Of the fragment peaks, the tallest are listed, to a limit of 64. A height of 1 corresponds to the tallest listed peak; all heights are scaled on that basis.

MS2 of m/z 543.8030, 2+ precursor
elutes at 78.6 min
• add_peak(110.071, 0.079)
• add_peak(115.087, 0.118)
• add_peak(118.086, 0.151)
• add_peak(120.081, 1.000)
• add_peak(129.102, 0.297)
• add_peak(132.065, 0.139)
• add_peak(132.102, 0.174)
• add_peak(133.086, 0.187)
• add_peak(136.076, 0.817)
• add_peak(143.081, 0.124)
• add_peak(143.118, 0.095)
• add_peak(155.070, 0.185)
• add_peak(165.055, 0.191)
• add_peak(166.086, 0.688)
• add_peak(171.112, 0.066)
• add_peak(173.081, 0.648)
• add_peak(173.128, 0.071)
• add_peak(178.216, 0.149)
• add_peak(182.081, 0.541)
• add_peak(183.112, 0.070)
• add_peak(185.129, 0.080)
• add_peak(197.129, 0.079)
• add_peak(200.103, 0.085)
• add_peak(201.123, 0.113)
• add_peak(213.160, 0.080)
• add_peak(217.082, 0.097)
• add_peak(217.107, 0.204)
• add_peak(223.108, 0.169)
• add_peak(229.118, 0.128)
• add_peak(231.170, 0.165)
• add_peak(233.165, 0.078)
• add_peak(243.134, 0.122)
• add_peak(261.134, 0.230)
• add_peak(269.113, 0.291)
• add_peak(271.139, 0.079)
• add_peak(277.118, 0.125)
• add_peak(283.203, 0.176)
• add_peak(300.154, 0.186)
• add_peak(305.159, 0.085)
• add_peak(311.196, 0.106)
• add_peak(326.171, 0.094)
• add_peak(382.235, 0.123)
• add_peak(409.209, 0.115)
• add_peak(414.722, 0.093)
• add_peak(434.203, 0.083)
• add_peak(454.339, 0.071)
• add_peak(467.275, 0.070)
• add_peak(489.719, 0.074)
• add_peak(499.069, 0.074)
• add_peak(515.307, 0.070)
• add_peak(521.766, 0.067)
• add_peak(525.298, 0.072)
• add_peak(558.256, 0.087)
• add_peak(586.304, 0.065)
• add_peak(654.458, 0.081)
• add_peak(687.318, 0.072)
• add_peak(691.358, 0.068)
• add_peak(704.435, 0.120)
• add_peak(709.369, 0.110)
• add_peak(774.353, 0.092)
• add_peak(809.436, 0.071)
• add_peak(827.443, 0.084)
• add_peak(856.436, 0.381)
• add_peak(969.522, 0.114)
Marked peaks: a2 at 115.087 | y1 at 118.086 | immonium F at 120.081 | immonium Y at 136.076 | b2 at 143.081 | y2-H2O at 213.160 | y2 at 231.170 | b3 at 271.139 | b4 at 434.203 | int YKFF at 586.304 | b6-H2O at 691.358 | b6 at 709.369 | b7 at 856.436 | b8 at 969.522
Peptide: AAQYKFFIV, 0.99
Modifications: none; Chemical formula: C55H79N11O12; Explained intensity: 31%; Source protein: Ribonuclease K6 (RNASE6, Q93091); Species: Homo sapiens; Neutral mass: 1085.591 Da

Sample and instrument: Species sampled: Homo sapiens. Sample conditions: extract: HLA-I bound peptides (immunoprecipitation). Digestion protocol: none (no protease). The instrument in this experiment was Orbitrap Fusion Lumos; ions were fragmented by HCD.